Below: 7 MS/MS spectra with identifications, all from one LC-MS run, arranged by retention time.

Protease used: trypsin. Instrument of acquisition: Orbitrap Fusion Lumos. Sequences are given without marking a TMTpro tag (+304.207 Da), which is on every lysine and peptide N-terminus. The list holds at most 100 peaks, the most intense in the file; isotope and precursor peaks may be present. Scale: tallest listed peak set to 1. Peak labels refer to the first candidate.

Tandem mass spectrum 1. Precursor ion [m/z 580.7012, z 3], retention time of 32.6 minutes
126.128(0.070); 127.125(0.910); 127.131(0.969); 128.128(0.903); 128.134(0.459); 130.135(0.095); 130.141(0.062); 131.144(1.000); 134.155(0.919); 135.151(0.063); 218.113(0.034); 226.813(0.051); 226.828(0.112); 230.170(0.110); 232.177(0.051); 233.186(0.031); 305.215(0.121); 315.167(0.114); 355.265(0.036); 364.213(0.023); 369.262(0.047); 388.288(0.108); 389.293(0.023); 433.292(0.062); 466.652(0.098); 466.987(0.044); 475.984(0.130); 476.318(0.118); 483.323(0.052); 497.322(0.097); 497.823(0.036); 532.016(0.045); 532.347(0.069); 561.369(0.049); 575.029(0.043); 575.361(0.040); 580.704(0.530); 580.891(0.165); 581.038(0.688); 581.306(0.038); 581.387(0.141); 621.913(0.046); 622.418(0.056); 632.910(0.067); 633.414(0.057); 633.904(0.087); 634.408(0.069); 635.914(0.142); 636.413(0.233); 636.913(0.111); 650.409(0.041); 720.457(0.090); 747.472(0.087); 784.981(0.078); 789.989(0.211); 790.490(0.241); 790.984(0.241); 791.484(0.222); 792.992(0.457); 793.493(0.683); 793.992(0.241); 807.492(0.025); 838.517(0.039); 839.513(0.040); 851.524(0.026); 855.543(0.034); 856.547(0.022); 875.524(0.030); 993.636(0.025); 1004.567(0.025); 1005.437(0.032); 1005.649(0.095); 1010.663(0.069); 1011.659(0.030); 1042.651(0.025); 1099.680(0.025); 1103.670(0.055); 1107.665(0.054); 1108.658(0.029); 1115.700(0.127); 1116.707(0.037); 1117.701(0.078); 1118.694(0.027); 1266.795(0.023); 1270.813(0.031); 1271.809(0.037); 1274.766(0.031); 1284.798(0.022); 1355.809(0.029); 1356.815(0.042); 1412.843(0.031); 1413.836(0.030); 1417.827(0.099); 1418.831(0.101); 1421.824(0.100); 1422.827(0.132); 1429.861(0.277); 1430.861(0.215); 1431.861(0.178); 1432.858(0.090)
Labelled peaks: {"218.11": "y2", "315.17": "y3", "747.47": "y4", "875.52": "y5", "369.26": "b1++", "433.29": "b2++", "993.64": "b3", "497.32": "b3++", "575.03": "precursor-NH3+++", "580.70": "precursor+++", "305.22": "whole tag", "126.13": "reporter ion", "127.13": "reporter ion", "127.13": "reporter ion", "128.13": "reporter ion", "128.13": "reporter ion", "130.14": "reporter ion", "130.14": "reporter ion", "131.14": "reporter ion", "134.16": "reporter ion", "135.15": "reporter ion", "497.82": "b3++ isotope", "575.36": "precursor-NH3+++ isotope", "581.04": "precursor+++ isotope"}
Top hit: KQQKPAQ (0.90)
PTMs: only the fixed ones
Mass error: -3.3 ppm
Neutral mass: 1739.082 Da

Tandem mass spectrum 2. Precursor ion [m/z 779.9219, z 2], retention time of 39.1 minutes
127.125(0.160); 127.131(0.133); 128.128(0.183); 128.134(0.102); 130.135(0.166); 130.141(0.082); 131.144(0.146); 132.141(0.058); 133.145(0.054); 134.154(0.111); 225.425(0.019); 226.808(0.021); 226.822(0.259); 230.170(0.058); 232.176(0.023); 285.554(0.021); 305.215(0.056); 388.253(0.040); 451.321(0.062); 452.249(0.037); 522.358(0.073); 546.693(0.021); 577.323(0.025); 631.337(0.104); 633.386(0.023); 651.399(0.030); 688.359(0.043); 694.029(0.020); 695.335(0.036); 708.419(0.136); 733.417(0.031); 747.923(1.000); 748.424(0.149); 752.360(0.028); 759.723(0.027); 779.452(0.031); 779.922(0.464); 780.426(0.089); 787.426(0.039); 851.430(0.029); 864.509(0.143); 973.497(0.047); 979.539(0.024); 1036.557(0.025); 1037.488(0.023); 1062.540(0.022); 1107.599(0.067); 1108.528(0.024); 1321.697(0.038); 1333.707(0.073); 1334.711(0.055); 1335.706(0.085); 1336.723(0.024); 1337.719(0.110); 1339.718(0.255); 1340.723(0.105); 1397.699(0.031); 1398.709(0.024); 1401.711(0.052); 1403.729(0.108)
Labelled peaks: {"451.32": "y1", "522.36": "y2", "651.40": "y3", "708.42": "y4", "864.51": "y6", "979.54": "y7", "1036.56": "y8", "1107.60": "y9", "452.25": "b1", "695.34": "b4", "752.36": "b5", "851.43": "b6", "1037.49": "b8", "1108.53": "b9", "633.39": "y3-H2O", "631.34": "b4-CH4SO", "688.36": "b5-CH4SO", "787.43": "b6-CH4SO", "973.50": "b8-CH4SO", "747.92": "precursor-CH4SO++", "779.92": "precursor++", "305.22": "whole tag", "127.13": "reporter ion", "127.13": "reporter ion", "128.13": "reporter ion", "128.13": "reporter ion", "130.14": "reporter ion", "130.14": "reporter ion", "131.14": "reporter ion", "132.14": "reporter ion", "133.15": "reporter ion", "134.15": "reporter ion", "748.42": "precursor-CH4SO++ isotope", "780.43": "precursor++ isotope"}
Top hit: M(ox)AGDGVGEAK (0.99)
PTMs: oxidation on M1
Mass error: -1.6 ppm
Neutral mass: 1557.829 Da

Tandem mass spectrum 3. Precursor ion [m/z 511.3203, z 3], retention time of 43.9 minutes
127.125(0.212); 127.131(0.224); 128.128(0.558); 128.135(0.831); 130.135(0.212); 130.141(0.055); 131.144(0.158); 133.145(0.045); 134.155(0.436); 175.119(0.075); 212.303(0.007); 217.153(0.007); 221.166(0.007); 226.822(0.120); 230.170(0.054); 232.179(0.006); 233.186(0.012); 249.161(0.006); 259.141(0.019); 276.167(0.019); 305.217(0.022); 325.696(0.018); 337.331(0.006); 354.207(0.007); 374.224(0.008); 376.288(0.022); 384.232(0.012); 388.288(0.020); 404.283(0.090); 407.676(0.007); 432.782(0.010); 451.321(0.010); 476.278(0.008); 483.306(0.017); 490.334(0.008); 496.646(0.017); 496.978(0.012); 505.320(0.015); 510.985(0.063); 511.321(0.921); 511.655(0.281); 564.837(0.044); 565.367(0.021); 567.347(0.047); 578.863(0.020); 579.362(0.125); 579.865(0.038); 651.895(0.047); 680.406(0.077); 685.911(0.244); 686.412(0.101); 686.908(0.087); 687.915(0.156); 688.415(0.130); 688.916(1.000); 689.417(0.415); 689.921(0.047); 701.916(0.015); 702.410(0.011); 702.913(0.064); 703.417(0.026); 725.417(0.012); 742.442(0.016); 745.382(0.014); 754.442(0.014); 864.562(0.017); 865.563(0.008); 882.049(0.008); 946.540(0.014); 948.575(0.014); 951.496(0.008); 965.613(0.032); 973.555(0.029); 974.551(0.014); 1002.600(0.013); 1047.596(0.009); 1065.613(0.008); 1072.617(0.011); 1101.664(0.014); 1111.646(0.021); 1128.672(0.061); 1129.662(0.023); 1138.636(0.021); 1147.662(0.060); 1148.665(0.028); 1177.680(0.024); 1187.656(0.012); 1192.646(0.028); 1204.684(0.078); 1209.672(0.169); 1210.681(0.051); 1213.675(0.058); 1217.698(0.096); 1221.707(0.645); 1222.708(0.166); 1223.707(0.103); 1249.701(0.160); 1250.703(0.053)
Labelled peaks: {"175.12": "y1", "276.17": "y2", "864.56": "y5", "432.78": "y5++", "965.61": "y6", "483.31": "y6++", "1128.67": "y7", "564.84": "y7++", "404.28": "b1", "567.35": "b2", "725.42": "b4", "579.36": "b5++", "259.14": "y2-NH3", "948.58": "y6-NH3", "1111.65": "y7-NH3", "376.29": "a1", "505.32": "precursor-H2O+++", "511.32": "precursor+++", "305.22": "whole tag", "127.13": "reporter ion", "127.13": "reporter ion", "128.13": "reporter ion", "128.14": "reporter ion", "130.14": "reporter ion", "130.14": "reporter ion", "131.14": "reporter ion", "133.15": "reporter ion", "134.16": "reporter ion", "511.66": "precursor+++ isotope", "579.87": "b5++ isotope", "865.56": "y5 isotope"}
Top hit: VYTGKVTR (0.99)
PTMs: only the fixed ones
Mass error: +0.8 ppm
Neutral mass: 1530.939 Da

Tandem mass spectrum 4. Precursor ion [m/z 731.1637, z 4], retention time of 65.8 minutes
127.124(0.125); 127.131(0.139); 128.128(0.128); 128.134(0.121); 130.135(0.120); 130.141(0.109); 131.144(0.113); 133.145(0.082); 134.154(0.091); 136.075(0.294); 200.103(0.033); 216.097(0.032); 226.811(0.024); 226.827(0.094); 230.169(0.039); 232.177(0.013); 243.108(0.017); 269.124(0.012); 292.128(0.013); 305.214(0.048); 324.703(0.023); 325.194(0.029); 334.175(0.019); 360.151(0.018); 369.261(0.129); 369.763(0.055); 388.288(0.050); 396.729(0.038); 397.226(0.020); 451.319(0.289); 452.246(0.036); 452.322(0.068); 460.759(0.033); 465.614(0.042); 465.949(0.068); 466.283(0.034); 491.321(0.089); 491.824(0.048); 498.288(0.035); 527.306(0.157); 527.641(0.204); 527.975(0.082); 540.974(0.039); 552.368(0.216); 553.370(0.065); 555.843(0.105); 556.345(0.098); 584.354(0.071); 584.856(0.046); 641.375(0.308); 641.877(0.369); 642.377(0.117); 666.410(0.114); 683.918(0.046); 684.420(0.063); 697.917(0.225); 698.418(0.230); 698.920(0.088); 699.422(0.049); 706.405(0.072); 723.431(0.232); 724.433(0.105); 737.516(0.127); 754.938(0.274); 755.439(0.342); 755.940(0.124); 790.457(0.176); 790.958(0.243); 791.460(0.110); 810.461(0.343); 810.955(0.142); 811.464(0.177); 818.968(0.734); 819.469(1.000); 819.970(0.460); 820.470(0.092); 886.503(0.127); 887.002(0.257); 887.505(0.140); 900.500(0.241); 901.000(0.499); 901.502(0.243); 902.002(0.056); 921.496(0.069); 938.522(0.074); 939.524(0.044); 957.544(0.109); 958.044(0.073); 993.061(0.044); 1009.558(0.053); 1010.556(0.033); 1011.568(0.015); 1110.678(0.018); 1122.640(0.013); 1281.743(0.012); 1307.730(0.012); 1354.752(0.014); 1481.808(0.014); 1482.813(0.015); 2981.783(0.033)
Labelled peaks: {"451.32": "y1", "552.37": "y2", "666.41": "y3", "723.43": "y4", "810.46": "y5", "938.52": "y6", "1009.56": "y7", "1122.64": "y8", "737.52": "b1", "369.26": "b1++", "491.32": "b3++", "1110.68": "b4", "555.84": "b4++", "584.35": "b5++", "1281.74": "b6", "641.38": "b6++", "697.92": "b7++", "754.94": "b8++", "790.46": "b9++", "818.97": "b10++", "900.50": "b11++", "324.70": "y3-H2O++", "325.19": "y3-NH3++", "706.41": "y4-NH3", "396.73": "y5-H2O++", "921.50": "y6-NH3", "460.76": "y6-H2O++", "200.10": "int AQ", "216.10": "int QS", "243.11": "int NAG", "292.13": "int AGY", "334.18": "int GYL", "360.15": "int SGNT", "136.08": "imm Y", "305.21": "whole tag", "127.12": "reporter ion", "127.13": "reporter ion", "128.13": "reporter ion", "128.13": "reporter ion", "130.14": "reporter ion", "130.14": "reporter ion", "131.14": "reporter ion", "133.15": "reporter ion", "134.15": "reporter ion", "369.76": "b1++ isotope", "452.32": "y1 isotope", "491.82": "b3++ isotope", "553.37": "y2 isotope", "556.35": "b4++ isotope", "584.86": "b5++ isotope", "641.88": "b6++ isotope", "642.38": "b6++ 2nd isotope", "698.42": "b7++ isotope", "698.92": "b7++ 2nd isotope", "699.42": "b7++ 3rd isotope", "724.43": "y4 isotope", "755.44": "b8++ isotope", "755.94": "b8++ 2nd isotope", "790.96": "b9++ isotope", "791.46": "b9++ 2nd isotope", "811.46": "y5 isotope", "819.47": "b10++ isotope", "819.97": "b10++ 2nd isotope", "820.47": "b10++ 3rd isotope", "901.00": "b11++ isotope", "901.50": "b11++ 2nd isotope", "902.00": "b11++ 3rd isotope", "939.52": "y6 isotope", "1010.56": "y7 isotope"}
Top hit: KPFEGNLNAGYLAQSGNTK (0.99)
PTMs: only the fixed ones
Mass error: +1.0 ppm
Neutral mass: 2920.626 Da

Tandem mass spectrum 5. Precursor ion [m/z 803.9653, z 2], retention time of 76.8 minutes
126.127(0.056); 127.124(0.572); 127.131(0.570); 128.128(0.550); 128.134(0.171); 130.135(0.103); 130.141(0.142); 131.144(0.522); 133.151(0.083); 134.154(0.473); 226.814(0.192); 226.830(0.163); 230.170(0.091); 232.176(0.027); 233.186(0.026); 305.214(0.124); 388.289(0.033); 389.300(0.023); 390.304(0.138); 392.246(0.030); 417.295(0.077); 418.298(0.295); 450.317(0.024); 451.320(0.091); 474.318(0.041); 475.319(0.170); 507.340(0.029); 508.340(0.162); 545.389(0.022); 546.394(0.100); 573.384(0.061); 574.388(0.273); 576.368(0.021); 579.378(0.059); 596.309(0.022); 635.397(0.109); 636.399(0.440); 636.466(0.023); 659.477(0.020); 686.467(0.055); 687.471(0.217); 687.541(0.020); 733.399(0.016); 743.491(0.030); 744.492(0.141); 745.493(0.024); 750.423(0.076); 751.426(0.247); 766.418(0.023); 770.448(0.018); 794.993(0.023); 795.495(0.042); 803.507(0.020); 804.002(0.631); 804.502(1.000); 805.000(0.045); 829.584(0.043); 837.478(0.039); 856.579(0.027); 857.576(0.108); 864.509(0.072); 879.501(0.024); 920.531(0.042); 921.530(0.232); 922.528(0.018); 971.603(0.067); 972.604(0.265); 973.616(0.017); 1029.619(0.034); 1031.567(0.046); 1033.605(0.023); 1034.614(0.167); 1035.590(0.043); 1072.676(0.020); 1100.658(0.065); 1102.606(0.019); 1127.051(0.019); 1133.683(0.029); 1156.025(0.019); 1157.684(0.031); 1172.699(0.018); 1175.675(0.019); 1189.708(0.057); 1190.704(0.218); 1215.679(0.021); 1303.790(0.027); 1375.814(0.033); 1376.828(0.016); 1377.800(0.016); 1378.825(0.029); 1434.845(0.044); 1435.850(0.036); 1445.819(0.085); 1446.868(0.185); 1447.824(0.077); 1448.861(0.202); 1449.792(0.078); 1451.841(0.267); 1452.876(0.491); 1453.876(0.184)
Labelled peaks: {"770.45": "y8", "1031.57": "y11", "1102.61": "y12", "1215.68": "y13", "392.25": "b1", "576.37": "b3", "837.48": "b6", "1175.68": "b10", "1375.81": "b12", "1029.62": "b8-H2O", "1100.66": "b9-H2O", "1157.68": "b10-H2O", "305.21": "whole tag", "126.13": "reporter ion", "127.12": "reporter ion", "127.13": "reporter ion", "128.13": "reporter ion", "128.13": "reporter ion", "130.14": "reporter ion", "130.14": "reporter ion", "131.14": "reporter ion", "133.15": "reporter ion", "134.15": "reporter ion", "1376.83": "b12 isotope"}
Top hit: SIAGGFPLAGVTGR (0.90)
PTMs: only the fixed ones
Mass error: -0.2 ppm
Neutral mass: 1605.916 Da

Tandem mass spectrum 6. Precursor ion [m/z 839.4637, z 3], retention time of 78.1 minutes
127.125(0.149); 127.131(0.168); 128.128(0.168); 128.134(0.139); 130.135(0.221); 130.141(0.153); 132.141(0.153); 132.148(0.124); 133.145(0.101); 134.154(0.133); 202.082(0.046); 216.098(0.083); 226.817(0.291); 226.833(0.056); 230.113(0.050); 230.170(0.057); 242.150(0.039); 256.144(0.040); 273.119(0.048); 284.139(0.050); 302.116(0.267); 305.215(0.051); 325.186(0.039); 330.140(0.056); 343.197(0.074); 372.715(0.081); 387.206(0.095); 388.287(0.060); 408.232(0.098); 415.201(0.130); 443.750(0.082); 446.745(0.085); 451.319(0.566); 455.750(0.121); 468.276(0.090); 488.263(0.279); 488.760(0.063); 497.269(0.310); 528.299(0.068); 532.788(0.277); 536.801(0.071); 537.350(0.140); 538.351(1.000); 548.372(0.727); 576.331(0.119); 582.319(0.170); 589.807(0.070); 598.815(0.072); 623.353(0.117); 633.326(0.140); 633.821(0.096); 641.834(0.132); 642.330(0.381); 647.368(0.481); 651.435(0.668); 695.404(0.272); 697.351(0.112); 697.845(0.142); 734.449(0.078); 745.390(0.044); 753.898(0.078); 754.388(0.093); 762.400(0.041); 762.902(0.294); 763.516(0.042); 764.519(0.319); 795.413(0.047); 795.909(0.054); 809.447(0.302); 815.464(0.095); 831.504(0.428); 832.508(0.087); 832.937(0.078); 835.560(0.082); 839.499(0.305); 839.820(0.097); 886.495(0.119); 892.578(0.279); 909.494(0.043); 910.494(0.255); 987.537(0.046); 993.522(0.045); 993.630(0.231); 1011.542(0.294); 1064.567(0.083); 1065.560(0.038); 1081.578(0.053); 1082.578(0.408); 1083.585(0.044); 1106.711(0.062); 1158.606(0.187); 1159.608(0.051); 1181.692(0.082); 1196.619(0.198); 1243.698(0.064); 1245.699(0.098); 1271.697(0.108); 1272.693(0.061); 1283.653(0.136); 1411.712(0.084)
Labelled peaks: {"451.32": "y1", "548.37": "y2", "734.45": "y3", "831.50": "y4", "1245.70": "y8", "623.35": "y8++", "576.33": "b3", "647.37": "b4", "815.46": "b6", "886.50": "b7", "987.54": "b8", "1158.61": "b11", "1271.70": "b12", "1181.69": "y8-CH4SO", "1243.70": "a12", "216.10": "int TGG", "230.11": "int ATG", "273.12": "int TGGG", "302.12": "int PGM(ox)", "325.19": "int GGIP", "415.20": "int IPGM(ox)", "305.22": "whole tag", "127.13": "reporter ion", "127.13": "reporter ion", "128.13": "reporter ion", "128.13": "reporter ion", "130.14": "reporter ion", "130.14": "reporter ion", "132.14": "reporter ion", "132.15": "reporter ion", "133.15": "reporter ion", "134.15": "reporter ion", "832.51": "y4 isotope", "1159.61": "b11 isotope", "1272.69": "b12 isotope"}
Top hit: AEAAPAATGGGIPGM(ox)LPWPK (0.99)
PTMs: oxidation on M15
Mass error: -2.4 ppm
Neutral mass: 2515.369 Da
Probably mixed in: YNLNTTANSQLTGALLSK [z=3] - y2 538.35, b2 582.32, y3 651.44, b3 695.40, y4 764.52, b4 809.45, y5 835.56, y6 892.58, b5 910.49, y7 993.63, b6 1011.54, b7 1082.58, y8 1106.71, b8 1196.62, b9 1283.65, b10 1411.71

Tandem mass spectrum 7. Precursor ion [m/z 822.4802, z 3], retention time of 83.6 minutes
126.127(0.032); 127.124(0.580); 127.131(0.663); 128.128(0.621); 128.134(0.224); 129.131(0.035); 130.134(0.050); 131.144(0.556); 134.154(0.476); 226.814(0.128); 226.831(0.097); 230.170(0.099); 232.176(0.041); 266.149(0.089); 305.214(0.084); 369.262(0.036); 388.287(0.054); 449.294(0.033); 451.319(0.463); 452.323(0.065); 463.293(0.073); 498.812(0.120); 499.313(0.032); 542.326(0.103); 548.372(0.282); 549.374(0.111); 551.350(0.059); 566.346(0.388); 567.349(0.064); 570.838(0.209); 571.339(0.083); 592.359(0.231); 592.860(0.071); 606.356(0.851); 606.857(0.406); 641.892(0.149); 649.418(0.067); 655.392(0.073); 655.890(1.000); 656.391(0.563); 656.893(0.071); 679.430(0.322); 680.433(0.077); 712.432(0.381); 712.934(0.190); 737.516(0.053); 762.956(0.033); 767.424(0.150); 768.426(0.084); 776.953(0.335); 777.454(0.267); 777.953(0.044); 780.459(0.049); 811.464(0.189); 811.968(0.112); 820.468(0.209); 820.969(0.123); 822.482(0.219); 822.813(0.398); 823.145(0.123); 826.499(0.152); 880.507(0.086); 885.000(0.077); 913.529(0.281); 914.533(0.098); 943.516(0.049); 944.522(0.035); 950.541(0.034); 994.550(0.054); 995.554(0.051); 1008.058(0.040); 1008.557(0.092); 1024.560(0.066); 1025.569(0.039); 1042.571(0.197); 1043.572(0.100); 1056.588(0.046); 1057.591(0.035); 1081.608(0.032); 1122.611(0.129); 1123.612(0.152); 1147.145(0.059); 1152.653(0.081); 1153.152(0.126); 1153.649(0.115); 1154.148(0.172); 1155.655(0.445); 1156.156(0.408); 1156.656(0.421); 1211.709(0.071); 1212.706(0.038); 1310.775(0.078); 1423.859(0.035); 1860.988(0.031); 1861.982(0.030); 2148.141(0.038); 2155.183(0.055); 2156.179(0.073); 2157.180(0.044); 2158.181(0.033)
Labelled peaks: {"451.32": "y1", "566.35": "y2", "679.43": "y3", "826.50": "y4", "913.53": "y5", "1042.57": "y6", "1155.66": "y7", "737.52": "b1", "369.26": "b1++", "463.29": "b3++", "498.81": "b4++", "542.33": "b5++", "570.84": "b6++", "1211.71": "b7", "606.36": "b7++", "1310.78": "b8", "655.89": "b8++", "1423.86": "b9", "712.43": "b9++", "776.95": "b10++", "820.47": "b11++", "950.54": "b13++", "1008.06": "b14++", "1024.56": "y6-H2O", "811.46": "b11-H2O++", "885.00": "b12-H2O++", "822.48": "precursor+++", "305.21": "whole tag", "126.13": "reporter ion", "127.12": "reporter ion", "127.13": "reporter ion", "128.13": "reporter ion", "128.13": "reporter ion", "129.13": "reporter ion", "130.13": "reporter ion", "131.14": "reporter ion", "134.15": "reporter ion", "452.32": "y1 isotope", "499.31": "b4++ isotope", "567.35": "y2 isotope", "571.34": "b6++ isotope", "606.86": "b7++ isotope", "656.39": "b8++ isotope", "656.89": "b8++ 2nd isotope", "680.43": "y3 isotope", "712.93": "b9++ isotope", "777.45": "b10++ isotope", "777.95": "b10++ 2nd isotope", "811.97": "b11-H2O++ isotope", "820.97": "b11++ isotope", "822.81": "precursor+++ isotope", "823.15": "precursor+++ 2nd isotope", "914.53": "y5 isotope", "1008.56": "b14++ isotope", "1025.57": "y6-H2O isotope", "1043.57": "y6 isotope", "1156.66": "y7 isotope", "1212.71": "b7 isotope"}
Top hit: KGMASGAVIESFLDK (0.99)
PTMs: only the fixed ones
Mass error: +0.3 ppm
Neutral mass: 2464.419 Da